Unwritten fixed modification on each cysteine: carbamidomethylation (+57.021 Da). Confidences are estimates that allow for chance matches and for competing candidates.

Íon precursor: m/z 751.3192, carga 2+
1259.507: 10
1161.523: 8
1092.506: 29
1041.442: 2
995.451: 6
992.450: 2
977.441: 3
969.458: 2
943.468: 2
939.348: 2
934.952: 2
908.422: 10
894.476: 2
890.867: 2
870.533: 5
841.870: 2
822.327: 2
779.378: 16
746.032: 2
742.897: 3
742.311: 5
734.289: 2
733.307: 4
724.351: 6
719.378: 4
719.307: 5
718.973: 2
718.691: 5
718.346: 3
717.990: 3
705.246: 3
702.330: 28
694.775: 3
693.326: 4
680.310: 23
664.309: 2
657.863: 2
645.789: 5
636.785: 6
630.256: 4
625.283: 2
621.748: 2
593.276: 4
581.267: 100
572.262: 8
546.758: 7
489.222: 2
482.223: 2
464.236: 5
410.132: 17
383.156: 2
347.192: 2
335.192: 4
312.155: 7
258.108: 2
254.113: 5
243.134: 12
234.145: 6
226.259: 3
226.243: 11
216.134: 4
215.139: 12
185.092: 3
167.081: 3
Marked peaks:
ion	m/z
PS-H2O internal	167.081
PS internal	185.092
a2	215.139
y2-H2O	216.134
y2	234.145
b2	243.134
b3-H3PO4	312.155
y3	335.192
b3	410.132
y4	464.236
y9-H2O^2	489.222
y10^2	546.758
y11-H3PO4^2	581.267
y5	593.276
y11-NH3^2	621.748
b6-H3PO4	625.283
y11^2	630.256
y12-H3PO4^2	645.789
y6	680.310
y12^2	694.775
precursor-H3PO4^2	702.330
b6-H2O	705.246
b7-H3PO4	724.351
precursor-H2O^2	742.311
y7	779.378
b7	822.327
y8	908.422
y9-H2O	977.441
y9	995.451
y10	1092.506
y11-H3PO4	1161.523
y11	1259.507
Possible peptides:
  LES[Phospho]PSEVSEETSK: firm
PTMs: phosphorylation on S3
Mass error: +0.4 ppm
Matched intensity: 77%
Backbone bonds with an ion: 11 of 12
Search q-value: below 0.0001
Neutral mass: 1500.624 Da

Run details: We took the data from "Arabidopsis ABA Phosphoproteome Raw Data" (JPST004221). Sample: Arabidopsis thaliana. Experimental condition: strain: Col-0; genotype: wild type; material: root; treatment: abscisic acid (ABA); dose: 50 µM; time: 0 min; extract: phosphopeptide enrichment (HAMMOC). The proteins underwent trypsin digestion. Acquisition details: instrument Q Exactive, fragmentation HCD.